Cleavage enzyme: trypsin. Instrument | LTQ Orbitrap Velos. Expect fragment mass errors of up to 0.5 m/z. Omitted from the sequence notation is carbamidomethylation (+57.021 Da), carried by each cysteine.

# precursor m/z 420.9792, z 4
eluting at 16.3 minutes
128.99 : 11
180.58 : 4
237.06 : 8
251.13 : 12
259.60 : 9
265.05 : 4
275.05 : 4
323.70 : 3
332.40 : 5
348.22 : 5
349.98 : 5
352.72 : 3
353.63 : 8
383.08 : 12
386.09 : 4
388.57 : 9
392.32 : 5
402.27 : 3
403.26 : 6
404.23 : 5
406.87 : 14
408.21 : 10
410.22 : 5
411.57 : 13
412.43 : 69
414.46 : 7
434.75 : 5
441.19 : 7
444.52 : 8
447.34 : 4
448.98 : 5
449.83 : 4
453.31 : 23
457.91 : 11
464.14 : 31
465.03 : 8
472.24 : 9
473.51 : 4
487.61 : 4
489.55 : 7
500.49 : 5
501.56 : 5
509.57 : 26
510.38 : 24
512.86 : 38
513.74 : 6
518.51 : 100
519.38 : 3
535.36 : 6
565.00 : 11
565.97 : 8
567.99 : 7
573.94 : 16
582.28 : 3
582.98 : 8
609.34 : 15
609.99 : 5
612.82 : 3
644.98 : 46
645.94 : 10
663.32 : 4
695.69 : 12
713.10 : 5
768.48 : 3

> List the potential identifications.
* KYTAAQLHLHWGQK 99%

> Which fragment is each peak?
453.31 y7^2+, 609.34 y10^2+, 406.87 y10^3+, 644.98 y11^2+, 695.69 y12^2+, 535.36 b5, 663.32 b6, 582.28 b10^2+, 388.57 b7^2+ or b10^3+, 464.14 b4 or y12^3+, 518.51 y4 or y13^3+

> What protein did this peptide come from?
carbonic anhydrase (Ca14, A0A8I6AHH2), residues 128 to 141 (other genes whose proteins hold it: 2).

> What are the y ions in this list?
y7, y10, y11 and y12.

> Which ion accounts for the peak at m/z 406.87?
m/z 406.87 represents y10^3+, namely the last 10 residues (AQLHLHWGQK), charge 3+.